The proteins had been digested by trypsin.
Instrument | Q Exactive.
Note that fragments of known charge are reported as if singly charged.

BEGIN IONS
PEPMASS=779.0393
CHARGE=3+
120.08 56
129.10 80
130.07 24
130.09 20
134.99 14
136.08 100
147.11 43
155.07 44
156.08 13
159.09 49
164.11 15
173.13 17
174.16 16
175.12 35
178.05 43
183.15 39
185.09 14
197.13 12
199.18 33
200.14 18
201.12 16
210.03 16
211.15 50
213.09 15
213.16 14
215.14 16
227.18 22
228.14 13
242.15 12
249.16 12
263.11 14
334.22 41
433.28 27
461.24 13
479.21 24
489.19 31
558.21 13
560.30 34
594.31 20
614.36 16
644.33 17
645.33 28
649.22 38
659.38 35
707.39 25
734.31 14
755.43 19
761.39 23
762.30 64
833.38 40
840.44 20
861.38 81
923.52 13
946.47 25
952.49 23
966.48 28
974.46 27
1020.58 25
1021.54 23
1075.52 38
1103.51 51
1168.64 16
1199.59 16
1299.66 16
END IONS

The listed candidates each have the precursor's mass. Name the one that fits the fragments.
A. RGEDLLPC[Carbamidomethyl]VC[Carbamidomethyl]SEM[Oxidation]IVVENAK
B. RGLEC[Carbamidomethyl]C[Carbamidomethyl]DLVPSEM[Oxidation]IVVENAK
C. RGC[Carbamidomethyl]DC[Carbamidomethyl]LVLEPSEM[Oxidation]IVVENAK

C
Matched b and y ions stand at 4 for A, 6 for B and 10 for C.

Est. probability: 0.99
Annotation:
861.38,b7
129.10,y1-H2O
762.30,b6
1103.51,b9
147.11,y1
833.38,a7
649.22,b5
1075.52,a9
659.38,y6
560.30,y5
489.19,b4
974.46,b8
479.21,b8-NH3^2
130.09,y1-NH3
755.43,y7-NH3
200.14,y2-H2O
201.12,y2-NH3
734.31,a6
461.24,y4